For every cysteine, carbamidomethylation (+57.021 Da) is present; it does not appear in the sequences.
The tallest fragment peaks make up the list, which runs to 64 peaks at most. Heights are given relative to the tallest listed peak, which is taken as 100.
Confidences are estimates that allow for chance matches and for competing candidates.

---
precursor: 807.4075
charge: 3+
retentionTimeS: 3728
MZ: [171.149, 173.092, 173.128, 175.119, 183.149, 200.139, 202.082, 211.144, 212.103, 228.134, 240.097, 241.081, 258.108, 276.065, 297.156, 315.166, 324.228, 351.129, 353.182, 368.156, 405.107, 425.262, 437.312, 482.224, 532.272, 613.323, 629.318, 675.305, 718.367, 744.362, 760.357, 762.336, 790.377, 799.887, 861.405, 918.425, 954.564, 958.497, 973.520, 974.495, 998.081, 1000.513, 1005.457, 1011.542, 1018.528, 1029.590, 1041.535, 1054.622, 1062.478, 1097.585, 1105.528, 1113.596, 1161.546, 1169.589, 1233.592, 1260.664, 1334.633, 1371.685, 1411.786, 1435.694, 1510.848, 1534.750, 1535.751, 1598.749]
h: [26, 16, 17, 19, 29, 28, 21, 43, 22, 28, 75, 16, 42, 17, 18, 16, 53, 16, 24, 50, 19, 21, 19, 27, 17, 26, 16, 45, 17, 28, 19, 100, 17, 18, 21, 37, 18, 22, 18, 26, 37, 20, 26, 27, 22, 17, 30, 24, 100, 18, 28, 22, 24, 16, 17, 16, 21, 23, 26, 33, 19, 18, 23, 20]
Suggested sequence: EQQPLLLYTTQMTIMGM[Oxidation]HLR
Probability correct: 40%
Lower-ranked matches: EQQPLLLYTTQMTIM[Oxidation]GMHLR (35%); EQQPLLLYTTQM[Oxidation]TIMGMHLR (20%)
Too few site-determining ions to place the modification firmly.
Neutral mass: 2419.201 Da
Ion assignments, assuming the first:
- y1, 175.119
- y3, 425.262
- y5, 629.318
- y5++, 315.166
- y6, 760.357
- y8, 974.495
- y9, 1105.528
- y10, 1233.592
- y11, 1334.633
- y12, 1435.694
- y13, 1598.749
- y13++, 799.887
- b2, 258.108
- y9-CH4SO, 1041.535
- y10-CH4SO, 1169.589
- y12-CH4SO, 1371.685
- y13-CH4SO, 1534.750
- b2-H2O, 240.097
- b2-NH3, 241.081
- b3-H2O, 368.156
- int. PLL, 324.228
- int. PLLL, 437.312
- y13-CH4SO isotope, 1535.751

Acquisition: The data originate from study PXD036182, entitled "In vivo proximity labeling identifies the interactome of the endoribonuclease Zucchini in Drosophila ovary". Taxon: Drosophila melanogaster. Experimental condition: material: ovary; genotype: transgenic Zucchini-TurboID; treatment: bait: Zucchini-TurboID; extract: streptavidin-enriched biotinylated peptides. Proteins were digested with trypsin. The instrument was Orbitrap Eclipse, and the fragmentation method was HCD.